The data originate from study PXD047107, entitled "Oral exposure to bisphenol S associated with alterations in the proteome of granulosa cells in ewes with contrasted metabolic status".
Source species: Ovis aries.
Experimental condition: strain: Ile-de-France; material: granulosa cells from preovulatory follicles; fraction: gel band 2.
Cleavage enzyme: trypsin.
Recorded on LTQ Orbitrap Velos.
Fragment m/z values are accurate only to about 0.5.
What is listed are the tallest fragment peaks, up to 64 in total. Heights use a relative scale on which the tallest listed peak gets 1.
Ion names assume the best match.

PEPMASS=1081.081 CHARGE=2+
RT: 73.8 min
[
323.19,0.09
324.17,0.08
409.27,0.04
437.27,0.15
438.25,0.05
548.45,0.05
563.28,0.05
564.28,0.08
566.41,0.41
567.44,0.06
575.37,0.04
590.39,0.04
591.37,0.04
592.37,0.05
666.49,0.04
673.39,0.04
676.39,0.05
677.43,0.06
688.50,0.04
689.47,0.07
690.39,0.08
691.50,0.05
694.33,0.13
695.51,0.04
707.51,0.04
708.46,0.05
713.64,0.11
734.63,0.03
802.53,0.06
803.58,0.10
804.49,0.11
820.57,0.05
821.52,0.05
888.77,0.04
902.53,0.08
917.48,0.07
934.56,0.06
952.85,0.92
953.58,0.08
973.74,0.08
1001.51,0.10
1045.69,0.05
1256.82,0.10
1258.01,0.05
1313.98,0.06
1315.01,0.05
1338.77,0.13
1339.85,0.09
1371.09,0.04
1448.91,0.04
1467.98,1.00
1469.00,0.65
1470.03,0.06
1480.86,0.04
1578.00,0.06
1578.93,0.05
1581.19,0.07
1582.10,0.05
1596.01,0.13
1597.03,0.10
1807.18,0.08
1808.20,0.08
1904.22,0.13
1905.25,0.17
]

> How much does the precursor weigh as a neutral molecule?
By the relation M = (m/z − 1.00728) × 2, M is 2160.147 Da.

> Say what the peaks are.
y14 at 1467.98, y18++ at 952.85, y14 isotope at 1469.00, y5 at 566.41, y18 isotope at 1905.25, b6 at 694.33, b15 at 1596.01, y18 at 1904.22, y6 at 713.64, y11 at 1256.82, b15 isotope at 1597.03, y19++ at 1001.51, y17 at 1807.18, y17 isotope at 1808.20, y8 at 973.74, y15 at 1581.19, y5 isotope at 567.44, b15-H2O at 1578.00, y12 at 1313.98, y15 isotope at 1582.10, a8 at 820.57, b5-H2O at 563.28, y11 isotope at 1258.01, b6-H2O at 676.39, b15-H2O isotope at 1578.93, y12 isotope at 1315.01, y5-H2O at 548.45, y13 at 1371.09, a6 at 666.49, b14 at 1448.91, y14++ at 734.63

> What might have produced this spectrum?
1) C(+57.02)PPPELPGGPSVFIFPPKPK	firm, 99%